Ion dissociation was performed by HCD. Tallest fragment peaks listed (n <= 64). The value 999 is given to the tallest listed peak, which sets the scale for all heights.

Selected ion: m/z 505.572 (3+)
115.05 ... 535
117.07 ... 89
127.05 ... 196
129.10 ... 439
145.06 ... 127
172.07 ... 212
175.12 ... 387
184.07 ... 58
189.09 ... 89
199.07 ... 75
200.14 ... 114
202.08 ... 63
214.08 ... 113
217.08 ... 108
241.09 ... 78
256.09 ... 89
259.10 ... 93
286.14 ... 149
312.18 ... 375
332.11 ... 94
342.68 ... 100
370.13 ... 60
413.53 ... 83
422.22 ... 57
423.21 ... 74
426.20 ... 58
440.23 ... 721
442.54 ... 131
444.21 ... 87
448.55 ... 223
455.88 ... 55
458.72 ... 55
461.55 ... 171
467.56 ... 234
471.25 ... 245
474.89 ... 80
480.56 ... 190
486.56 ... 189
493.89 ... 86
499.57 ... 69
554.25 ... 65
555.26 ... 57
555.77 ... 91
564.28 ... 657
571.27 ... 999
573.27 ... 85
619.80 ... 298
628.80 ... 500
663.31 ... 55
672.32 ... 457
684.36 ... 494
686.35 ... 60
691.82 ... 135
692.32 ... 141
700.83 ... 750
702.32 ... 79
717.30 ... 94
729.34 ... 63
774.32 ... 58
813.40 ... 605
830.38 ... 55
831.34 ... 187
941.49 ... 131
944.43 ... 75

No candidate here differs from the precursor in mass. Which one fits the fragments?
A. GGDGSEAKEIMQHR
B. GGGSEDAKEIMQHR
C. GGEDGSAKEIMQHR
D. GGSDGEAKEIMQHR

Which one? B, GGGSEDAKEIMQHR.

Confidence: firm
Matched peaks: {"y_4": 571.27, "y_12++": 700.83, "y_3": 440.23, "y_9++": 564.28, "y_6": 813.40, "b_2": 115.05, "y_10++": 628.80, "y_5": 684.36, "y_11++": 672.32, "y_1": 175.12, "y_2": 312.18, "y_10-H2O++": 619.80, "y_7++": 471.25, "y_12+++": 467.56, "y_11+++": 448.55, "b_3": 172.07, "internal GS-H2O": 127.05, "y_13+++": 486.56, "b_9": 831.34, "y_4++": 286.14, "y_12-NH3++": 692.32, "y_12-H2O++": 691.82, "y_7": 941.49, "internal GS": 145.06, "internal AK": 200.14, "internal SE": 217.08, "y_5++": 342.68, "internal SED": 332.11, "b_4": 259.10, "y_9-NH3++": 555.77, "internal GS-CO": 117.07, "internal SE-CO": 189.09, "internal EDAK": 444.21, "b_4-H2O": 241.09, "internal SE-H2O": 199.07, "b_10": 944.43, "y_3-NH3": 423.21, "parent-H2O+++": 499.57, "y_4-NH3": 554.25, "internal GGS": 202.08, "y_13++": 729.34, "b_5-H2O": 370.13, "internal GGS-H2O": 184.07, "y_3-H2O": 422.22, "y_11-H2O++": 663.31}